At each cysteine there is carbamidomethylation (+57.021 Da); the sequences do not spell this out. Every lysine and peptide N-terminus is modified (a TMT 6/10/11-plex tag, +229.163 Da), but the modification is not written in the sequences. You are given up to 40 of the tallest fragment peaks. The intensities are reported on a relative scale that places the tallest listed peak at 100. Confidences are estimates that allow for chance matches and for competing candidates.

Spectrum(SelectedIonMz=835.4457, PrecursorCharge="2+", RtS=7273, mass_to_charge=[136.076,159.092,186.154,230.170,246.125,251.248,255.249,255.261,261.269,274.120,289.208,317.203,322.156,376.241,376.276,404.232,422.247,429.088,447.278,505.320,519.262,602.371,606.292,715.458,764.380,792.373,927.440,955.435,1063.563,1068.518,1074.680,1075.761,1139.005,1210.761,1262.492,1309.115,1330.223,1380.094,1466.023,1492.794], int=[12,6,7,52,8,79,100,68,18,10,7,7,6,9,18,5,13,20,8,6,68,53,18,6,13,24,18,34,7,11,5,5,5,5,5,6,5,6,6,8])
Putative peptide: SSN(deam)SWYIPEK
Conf.: near certain
Molecular formula: C71[13C]8H118N14[15N]2O23 | Theoretical neutral mass: 1668.8765 Da | Precursor mass error: +0.2 ppm | Intensity explained: 48% | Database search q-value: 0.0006 | Protein's organism: Cyprinodon variegatus
Peak assignments: 376.28 -> y1 +K, 505.32 -> y2 +E, 602.37 -> y3 +P, 715.46 -> y4 +I, 317.20 -> b1 +S, 404.23 -> b2 +S, 519.26 -> b3 +N(deam), 606.29 -> b4 +S, 792.37 -> b5 +W, 955.44 -> b6 +Y, 1068.52 -> b7 +I, 289.21 -> a1, 376.24 -> a2, 764.38 -> a5, 927.44 -> a6, 136.08 -> Y immonium, 159.09 -> W immonium, 230.17 -> cleaved tag

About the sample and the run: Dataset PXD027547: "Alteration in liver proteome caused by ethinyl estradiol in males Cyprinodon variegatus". Sample origin: Cyprinodon variegatus. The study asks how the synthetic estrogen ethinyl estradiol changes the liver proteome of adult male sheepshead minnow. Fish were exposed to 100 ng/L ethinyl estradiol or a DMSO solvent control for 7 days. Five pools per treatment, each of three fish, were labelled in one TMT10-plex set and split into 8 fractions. Sample details: run type: fraction series; material: liver; sex: male; TMT mix: 5 ethinyl estradiol 100 ng/L pools and 5 solvent control (DMSO) pools; time: 7 days exposure. The peptides come from proteins digested with trypsin. MS instrument: LTQ Orbitrap Elite.